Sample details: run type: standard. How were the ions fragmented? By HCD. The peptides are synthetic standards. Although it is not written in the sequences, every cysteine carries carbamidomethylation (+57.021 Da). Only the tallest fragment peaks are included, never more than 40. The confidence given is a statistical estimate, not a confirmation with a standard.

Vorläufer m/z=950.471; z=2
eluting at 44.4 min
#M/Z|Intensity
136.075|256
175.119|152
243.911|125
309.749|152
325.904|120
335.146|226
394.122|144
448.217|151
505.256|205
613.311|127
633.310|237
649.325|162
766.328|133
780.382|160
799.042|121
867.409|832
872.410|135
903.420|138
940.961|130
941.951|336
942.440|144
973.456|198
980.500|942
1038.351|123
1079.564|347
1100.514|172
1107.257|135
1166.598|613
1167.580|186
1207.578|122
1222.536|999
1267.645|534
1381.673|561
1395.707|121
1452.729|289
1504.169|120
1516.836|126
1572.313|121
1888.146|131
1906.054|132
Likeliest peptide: LGYNANTSVLSFQAVCR (very high)
Modifications: only the fixed ones | Molecular formula: C82H130N24O26S | Matched intensity: 60% | Backbone bonds with an ion: 12 of 16 | Order not shown by the fragments: L1-N4, A14-V15
Ion assignments: 980.500 is y8, 867.409 is y7, 1166.598 is y10, 1381.673 is y12, 1267.645 is b12, 1079.564 is y9, 941.951 is precursor-NH3(2+), 1452.729 is y13, 136.075 is immonium Y, 633.310 is b6, 335.146 is y2, 505.256 is y4, 780.382 is y6, 175.119 is y1, 448.217 is b4, 903.420 is b9-NH3, 1395.707 is b13